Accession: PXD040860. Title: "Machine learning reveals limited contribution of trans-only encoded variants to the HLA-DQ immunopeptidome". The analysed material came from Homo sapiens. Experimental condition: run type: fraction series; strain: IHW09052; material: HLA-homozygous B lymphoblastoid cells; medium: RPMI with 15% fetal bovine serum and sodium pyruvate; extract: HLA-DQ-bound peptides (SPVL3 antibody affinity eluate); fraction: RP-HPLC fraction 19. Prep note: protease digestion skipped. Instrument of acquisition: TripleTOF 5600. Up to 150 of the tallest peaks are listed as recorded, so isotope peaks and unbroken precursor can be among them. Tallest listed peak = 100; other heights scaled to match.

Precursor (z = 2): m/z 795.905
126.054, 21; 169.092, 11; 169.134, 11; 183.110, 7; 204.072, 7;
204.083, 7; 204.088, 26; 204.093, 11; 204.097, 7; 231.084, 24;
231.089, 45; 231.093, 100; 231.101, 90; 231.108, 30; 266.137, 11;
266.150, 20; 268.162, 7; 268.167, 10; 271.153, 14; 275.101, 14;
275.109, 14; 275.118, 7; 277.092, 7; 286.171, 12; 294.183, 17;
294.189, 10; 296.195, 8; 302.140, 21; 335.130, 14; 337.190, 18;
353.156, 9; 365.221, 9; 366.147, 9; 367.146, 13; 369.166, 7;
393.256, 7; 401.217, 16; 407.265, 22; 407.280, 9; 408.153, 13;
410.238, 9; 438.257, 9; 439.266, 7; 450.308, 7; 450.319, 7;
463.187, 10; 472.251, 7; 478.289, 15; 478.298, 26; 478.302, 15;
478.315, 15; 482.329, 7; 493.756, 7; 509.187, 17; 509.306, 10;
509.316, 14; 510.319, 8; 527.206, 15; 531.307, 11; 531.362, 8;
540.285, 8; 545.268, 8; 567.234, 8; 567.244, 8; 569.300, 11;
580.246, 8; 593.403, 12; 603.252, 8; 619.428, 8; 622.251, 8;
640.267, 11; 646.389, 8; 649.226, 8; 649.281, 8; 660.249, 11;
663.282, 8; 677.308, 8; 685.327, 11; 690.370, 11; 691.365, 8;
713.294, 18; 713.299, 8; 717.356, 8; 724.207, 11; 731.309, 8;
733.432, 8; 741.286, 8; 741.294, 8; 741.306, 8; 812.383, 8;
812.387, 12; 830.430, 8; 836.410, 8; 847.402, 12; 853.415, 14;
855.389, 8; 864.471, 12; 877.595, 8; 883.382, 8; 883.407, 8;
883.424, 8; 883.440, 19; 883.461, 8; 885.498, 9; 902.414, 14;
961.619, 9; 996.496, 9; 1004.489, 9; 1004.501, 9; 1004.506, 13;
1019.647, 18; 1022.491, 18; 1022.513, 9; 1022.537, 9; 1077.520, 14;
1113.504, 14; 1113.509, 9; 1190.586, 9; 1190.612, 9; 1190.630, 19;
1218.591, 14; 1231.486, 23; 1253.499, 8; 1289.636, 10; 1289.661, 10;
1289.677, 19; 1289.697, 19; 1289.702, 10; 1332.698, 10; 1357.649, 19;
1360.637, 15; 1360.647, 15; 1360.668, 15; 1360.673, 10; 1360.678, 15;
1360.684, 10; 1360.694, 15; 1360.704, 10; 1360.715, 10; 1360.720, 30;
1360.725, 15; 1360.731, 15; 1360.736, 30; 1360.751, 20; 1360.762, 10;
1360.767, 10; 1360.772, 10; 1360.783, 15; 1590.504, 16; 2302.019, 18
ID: APPVLPADSSSPAVAPD (confidence 90%)
Elemental formula: C70H111N17O25; Monoisotopic mass: 1589.7937 Da; Backbone bonds with an ion: 9 of 16; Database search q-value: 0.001; From protein: Mannosyl-oligosaccharide glucosidase (MOGS, Q13724); Position in protein: 77-93; Species: Homo sapiens; Neutral mass: 1589.795 Da
Peak annotations: [(231.101, "y2"), (302.140, "y3"), (266.150, "b3"), (1289.677, "b14"), (478.302, "b5"), (1113.504, "y12"), (1004.506, "b11-H2O"), (812.387, "y9-H2O"), (569.300, "y6"), (1360.715, "b15"), (1190.612, "b13"), (1022.513, "b11"), (365.221, "b4"), (830.430, "b9-H2O"), (646.389, "b7"), (472.251, "y5"), (450.308, "a5")]